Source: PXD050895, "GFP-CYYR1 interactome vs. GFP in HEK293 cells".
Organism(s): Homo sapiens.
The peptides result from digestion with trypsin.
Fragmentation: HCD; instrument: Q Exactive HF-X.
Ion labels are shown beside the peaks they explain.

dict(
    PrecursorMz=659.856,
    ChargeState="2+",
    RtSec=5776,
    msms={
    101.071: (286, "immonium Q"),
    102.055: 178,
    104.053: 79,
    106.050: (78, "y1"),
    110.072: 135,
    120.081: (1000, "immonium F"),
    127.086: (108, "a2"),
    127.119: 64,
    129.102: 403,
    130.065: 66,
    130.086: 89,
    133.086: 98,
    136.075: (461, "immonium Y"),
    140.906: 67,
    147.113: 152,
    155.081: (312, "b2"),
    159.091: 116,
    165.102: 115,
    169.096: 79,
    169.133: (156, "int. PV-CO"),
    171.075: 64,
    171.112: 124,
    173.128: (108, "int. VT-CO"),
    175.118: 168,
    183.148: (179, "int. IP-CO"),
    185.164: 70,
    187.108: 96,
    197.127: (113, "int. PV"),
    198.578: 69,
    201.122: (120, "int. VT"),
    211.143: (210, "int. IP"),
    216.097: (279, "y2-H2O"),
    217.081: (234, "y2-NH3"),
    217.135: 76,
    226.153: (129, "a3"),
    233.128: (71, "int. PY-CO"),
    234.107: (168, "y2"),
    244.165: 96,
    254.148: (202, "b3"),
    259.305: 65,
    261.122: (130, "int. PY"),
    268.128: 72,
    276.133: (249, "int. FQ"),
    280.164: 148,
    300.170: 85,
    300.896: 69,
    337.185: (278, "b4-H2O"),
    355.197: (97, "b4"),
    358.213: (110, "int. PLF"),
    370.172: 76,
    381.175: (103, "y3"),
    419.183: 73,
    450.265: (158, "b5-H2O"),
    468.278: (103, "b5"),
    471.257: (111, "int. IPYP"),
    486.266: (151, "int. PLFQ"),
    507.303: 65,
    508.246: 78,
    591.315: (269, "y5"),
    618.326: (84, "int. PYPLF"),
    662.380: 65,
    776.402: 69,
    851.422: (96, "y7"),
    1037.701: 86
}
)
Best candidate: GPVTIPYPLFQS
Chance of being right: 99%
Next best: -
Modified residues: none
Elemental formula: C64H95N13O17
Theoretical neutral mass: 1317.6969 Da
Matched intensity: 65%
Cleavages seen: 8 of 11
Protein: General transcription factor II-I (GTF2I, P78347)
Observed mass: 1317.697 Da
Order not fixed by the main ion series: G1-P2, P6-Y7, P8-L9